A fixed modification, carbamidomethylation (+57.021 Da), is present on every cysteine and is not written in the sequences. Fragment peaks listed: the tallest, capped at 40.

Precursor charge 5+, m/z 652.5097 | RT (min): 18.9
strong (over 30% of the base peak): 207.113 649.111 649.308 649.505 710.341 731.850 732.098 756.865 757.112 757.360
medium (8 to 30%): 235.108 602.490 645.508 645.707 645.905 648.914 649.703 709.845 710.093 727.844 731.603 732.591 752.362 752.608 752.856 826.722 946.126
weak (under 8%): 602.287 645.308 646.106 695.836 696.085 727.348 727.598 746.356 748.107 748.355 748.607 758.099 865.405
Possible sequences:
- SFTSGSTLNQHQQIHTGEKPYHCKQCGK: possible, 60%
Observed mass: 3257.512 Da
Annotated peaks: a2 at 207.11; b2 at 235.11; precursor-H2O⁵⁺ at 648.91; precursor-NH3⁵⁺ at 649.11; precursor-NH3⁵⁺ 13C at 649.31; precursor-NH3⁵⁺ 13C2 at 649.51; precursor-NH3⁵⁺ 13C3 at 649.70; y12²⁺ at 746.36; b14-NH3²⁺ at 756.87; b14-NH3²⁺ 13C at 757.36; y20³⁺ at 826.72; y14²⁺ at 865.41; y24³⁺ at 946.13

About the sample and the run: Experimental condition: run type: standard. Acquired with HCD fragmentation. Sample: chemically synthesised peptides.